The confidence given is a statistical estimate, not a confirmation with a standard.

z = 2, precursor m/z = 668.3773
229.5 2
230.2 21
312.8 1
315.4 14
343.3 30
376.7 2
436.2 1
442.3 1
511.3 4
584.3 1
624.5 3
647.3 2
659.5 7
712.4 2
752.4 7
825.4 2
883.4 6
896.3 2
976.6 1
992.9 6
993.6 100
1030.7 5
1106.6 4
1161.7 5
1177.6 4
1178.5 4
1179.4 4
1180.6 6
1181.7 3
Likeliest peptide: [TMT6plex]-LPALQMFMR
Match probability: 99%
Modified residues: a TMT 6/10/11-plex tag on the N-terminus
Molecular formula: C58[13C]4H103N14[15N]O13S2
Calculated monoisotopic mass: 1334.7406 Da
Precursor error: -0.4 ppm
Explained intensity: 75%
Cleavages seen: 7 of 8
Order not fixed by the main ion series: P2-A3
Explained peaks:
ion	m/z
y4	584.3
y5	712.4
y6	825.4
y8	993.6
b1	343.3
b3	511.3
b4	624.5
b5	752.4
b6	883.4
b7	1030.7
b8	1161.7
y3-NH3	436.2
a1	315.4
precursor-H2O++	659.5

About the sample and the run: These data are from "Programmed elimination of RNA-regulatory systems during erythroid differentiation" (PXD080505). Organisms in this study: Homo sapiens and Mus musculus. Sample conditions: material: sorted blood reticulocytes; method: TMT multiplexed, SPS-MS3 with FAIMS; fraction: BPRP fraction 06. Peptides were produced with trypsin as the protease. Fragmentation | CID. Fragment masses are of low resolution, good to about 0.5 m/z.